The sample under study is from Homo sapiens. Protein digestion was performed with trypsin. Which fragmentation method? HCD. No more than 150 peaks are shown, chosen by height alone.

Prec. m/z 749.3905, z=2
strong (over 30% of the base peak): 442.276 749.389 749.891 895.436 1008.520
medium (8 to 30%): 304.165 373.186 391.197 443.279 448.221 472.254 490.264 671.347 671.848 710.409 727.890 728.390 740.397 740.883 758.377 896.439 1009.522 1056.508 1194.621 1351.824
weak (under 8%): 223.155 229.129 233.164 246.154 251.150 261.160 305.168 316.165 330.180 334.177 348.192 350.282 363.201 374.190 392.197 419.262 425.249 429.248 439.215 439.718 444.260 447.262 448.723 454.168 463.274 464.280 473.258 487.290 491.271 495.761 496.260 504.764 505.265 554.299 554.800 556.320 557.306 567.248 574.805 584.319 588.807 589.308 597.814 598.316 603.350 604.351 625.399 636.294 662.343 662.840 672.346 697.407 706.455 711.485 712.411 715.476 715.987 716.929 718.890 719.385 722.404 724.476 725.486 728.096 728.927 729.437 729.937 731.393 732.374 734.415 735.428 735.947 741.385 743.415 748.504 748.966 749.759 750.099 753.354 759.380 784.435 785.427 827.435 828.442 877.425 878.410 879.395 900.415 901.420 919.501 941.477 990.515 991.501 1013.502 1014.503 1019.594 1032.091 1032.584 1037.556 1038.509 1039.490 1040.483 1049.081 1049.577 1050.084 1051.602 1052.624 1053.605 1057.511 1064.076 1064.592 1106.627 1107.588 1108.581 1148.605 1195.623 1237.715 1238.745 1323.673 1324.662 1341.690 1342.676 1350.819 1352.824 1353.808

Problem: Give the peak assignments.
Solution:
parent^2+: 749.389
y4: 442.276
y8: 895.436
parent^2+ isotope: 749.891
y9: 1008.520
y7: 758.377
b4-H2O: 472.254
b3-H2O: 373.186
y6: 671.347
b9: 1056.508
y8 isotope: 896.439
y9 isotope: 1009.522
y8^2+: 448.221
b3: 391.197
b2: 304.165
b4: 490.264
y11: 1194.621
y4 isotope: 443.279
parent-NH3^2+: 740.883
y9^2+: 504.764
y7 isotope: 759.380
y11^2+: 597.814
b9 isotope: 1057.511
y10: 1107.588
b4-H2O isotope: 473.258
int(HSND): 454.168
parent-NH3^2+ isotope: 741.385
y11^2+ isotope: 598.316
y8^2+ isotope: 448.723
y11 isotope: 1195.623
y10^2+: 554.299
b3-H2O isotope: 374.190
b5: 603.350
y9^2+ isotope: 505.265
int(FSV-H2O): 316.165
b7: 827.435
y10 isotope: 1108.581
y8-H2O^2+: 439.215
y6 isotope: 672.346
int(IH): 251.150
y5: 557.306
int(FSVI): 447.262
b9-NH3: 1039.490
y8-H2O: 877.425
y9-H2O^2+: 495.761
y8-NH3: 878.410
b6-H2O: 722.404
int(FSV): 334.177
y12: 1341.690
y10^2+ isotope: 554.800
y12-NH3^2+: 662.840
b12^2+: 662.343
y4-NH3: 425.249
b4 isotope: 491.271
y2: 246.154
b3 isotope: 392.197
y11-H2O^2+: 588.807
b12: 1323.673
y8-H2O^2+ isotope: 439.718
b2 isotope: 305.168
y9-H2O: 990.515
y9-NH3: 991.501
b5 isotope: 604.351
a3: 363.201
y11-H2O^2+ isotope: 589.308
y2-NH3: 229.129
y9-H2O^2+ isotope: 496.260
b7 isotope: 828.442
b8: 941.477
int(IH-CO): 223.155

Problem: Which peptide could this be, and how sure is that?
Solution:
1. (+43.01)-IFSVIHSNDPVAR | confident, 99%

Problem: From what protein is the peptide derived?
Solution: Integrator complex subunit 7 (INTS7, Q9NVH2), residues 107 to 119.

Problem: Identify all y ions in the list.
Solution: y2, y4, y5, y6, y7, y8, y9, y10, y11 and y12.

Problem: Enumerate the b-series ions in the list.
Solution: b2, b3, b4, b5, b7, b8, b9 and b12.

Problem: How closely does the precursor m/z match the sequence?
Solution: Taking 749.3941 as the calculated m/z, the error equals -4.8 ppm.